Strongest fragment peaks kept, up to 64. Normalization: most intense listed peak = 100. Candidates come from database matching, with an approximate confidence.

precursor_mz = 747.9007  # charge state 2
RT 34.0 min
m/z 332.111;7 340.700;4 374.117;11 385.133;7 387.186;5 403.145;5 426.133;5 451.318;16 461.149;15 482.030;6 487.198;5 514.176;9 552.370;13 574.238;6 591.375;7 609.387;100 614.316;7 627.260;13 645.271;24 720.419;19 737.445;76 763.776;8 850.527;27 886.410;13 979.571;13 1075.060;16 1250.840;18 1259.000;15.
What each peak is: 451.318 = y1; 552.370 = y2; 609.387 = y3; 737.445 = y4; 850.527 = y5; 979.571 = y6; 387.186 = b4; 645.271 = b6; 886.410 = b8; 591.375 = y3-H2O; 720.419 = y4-NH3; 627.260 = b6-H2O; 374.117 = DEE internal; 403.145 = ASDE internal; 461.149 = SDEE internal; 487.198 = DEEI internal
Likeliest peptide: IASDEEIQGTK(tmtpro) [0.99]
PTMs: a TMTpro tag on K11 | Molecular formula: C57[13C]7H108N14[15N]2O24 | Calculated mass: 1493.7898 Da | Precursor mass error: -2.0 ppm | Share of listed intensity explained: 77% | Bonds covered: 7 of 10 | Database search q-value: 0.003 | Observed mass: 1493.787 Da | Stretches of unproven order: I1-D4

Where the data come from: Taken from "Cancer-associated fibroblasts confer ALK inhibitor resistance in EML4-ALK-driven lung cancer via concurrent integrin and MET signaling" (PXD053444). The sample was prepared from Homo sapiens. The study asks how cancer-associated fibroblasts make EML4-ALK-driven non-small cell lung cancer cells resistant to ALK kinase inhibitors. Cell-type-specific labelling with amino acid precursors (CTAP) was combined with TMTpro 16-plex expression proteomics to compare cancer cells in monoculture and in coculture with fibroblasts, treated with vehicle (DMSO) or an ALK inhibitor, with 4 replicates each. All runs here are high-pH fractions of one multiplexed pool. Experimental condition: run type: fraction series; extract: whole proteome (no phospho-enrichment); tmt channels: vehicle (DMSO) or ALK inhibitor (AL1), monoculture or coculture with fibroblasts, 4 replicates each; fraction: 19. Digested with trypsin. Spectra were acquired on Q Exactive.